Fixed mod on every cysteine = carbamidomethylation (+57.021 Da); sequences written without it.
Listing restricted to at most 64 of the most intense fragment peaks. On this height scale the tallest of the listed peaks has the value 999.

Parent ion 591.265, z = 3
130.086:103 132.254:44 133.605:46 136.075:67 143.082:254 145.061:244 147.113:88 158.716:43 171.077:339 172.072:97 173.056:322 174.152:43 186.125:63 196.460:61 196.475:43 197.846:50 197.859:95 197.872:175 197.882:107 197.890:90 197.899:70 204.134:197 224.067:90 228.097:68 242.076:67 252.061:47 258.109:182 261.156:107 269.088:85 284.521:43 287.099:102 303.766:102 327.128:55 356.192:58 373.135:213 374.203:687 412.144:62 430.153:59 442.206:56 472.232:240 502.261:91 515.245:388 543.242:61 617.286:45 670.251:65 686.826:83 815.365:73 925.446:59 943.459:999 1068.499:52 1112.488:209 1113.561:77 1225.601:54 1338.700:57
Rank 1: DGNP[Oxidation]GSDGLP[Oxidation]GRDGAP[Oxidation]GGK (75%)
Measured neutral mass: 1770.773 Da
Interpreted peaks: 130.09 = y1-NH3 | 143.08 = internal-P[Oxidation]G-CO | 145.06 = a2 | 147.11 = y1 | 171.08 = internal-P[Oxidation]G | 172.07 = internal-GN | 173.06 = b2 | 186.13 = y2-H2O | 204.13 = y2 | 228.10 = internal-NP[Oxidation] | 258.11 = internal-P[Oxidation]GS | 261.16 = y3 | 269.09 = b3-H2O | 287.10 = b3 | 356.19 = y4-H2O | 373.14 = internal-P[Oxidation]GSD | 374.20 = y4 | 430.15 = internal-P[Oxidation]GSDG | 442.21 = internal-P[Oxidation]GRD | 472.23 = y10++ | 502.26 = y6 | 543.24 = internal-P[Oxidation]GSDGL | 617.29 = y7 | 686.83 = y15++ | 925.45 = y10-H2O | 943.46 = y10 | 1113.56 = y12

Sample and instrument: The analysed material came from Equus caballus. Label-free proteomics of horse cheek tooth dental pulp to characterise protein changes with ageing and dental disease. Teeth came from mature adult, old healthy and diseased (apical infection) horses, with old healthy teeth as age-matched controls for disease. Enzyme: trypsin. The instrument used was Q Exactive HF.